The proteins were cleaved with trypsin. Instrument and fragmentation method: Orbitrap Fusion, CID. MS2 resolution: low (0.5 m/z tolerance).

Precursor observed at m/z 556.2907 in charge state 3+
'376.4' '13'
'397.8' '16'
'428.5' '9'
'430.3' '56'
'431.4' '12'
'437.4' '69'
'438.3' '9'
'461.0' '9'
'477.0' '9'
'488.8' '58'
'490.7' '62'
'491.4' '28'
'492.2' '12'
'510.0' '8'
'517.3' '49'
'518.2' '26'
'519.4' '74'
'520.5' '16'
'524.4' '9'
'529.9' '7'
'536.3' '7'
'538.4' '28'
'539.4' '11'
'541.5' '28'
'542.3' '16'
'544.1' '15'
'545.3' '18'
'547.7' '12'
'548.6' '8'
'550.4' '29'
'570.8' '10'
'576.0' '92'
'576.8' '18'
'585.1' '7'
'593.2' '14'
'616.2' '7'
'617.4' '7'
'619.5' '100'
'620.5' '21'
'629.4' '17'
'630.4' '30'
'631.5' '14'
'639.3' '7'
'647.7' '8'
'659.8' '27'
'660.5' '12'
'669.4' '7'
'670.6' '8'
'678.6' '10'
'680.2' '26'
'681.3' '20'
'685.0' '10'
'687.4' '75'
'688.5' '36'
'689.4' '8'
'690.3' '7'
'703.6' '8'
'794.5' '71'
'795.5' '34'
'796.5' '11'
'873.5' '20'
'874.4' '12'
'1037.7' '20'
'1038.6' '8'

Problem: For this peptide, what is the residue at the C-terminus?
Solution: Arginine (R).

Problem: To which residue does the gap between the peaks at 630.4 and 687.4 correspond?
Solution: The gap is 57.0, which matches glycine (G), residue mass 57.0.

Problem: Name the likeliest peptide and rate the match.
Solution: [TMT6plex]-YAC[Carbamidomethyl]GLWGLSPASR
Estimated confidence: 0.99

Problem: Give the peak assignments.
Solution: 430.3 is y4, 517.3 is y5, 630.4 is y6, 687.4 is y7, 873.5 is y8, 437.4 is y8^2, 794.5 is b5, 490.7 is b6^2, 519.4 is b7^2, 576.0 is b8^2, 619.5 is b9^2, 703.6 is b11^2, 669.4 is y7-18, 550.4 is precursor-18^3, 431.4 is y4 M+1, 631.5 is y6 M+1, 688.5 is y7 M+1, 795.5 is b5 M+1, 874.4 is y8 M+1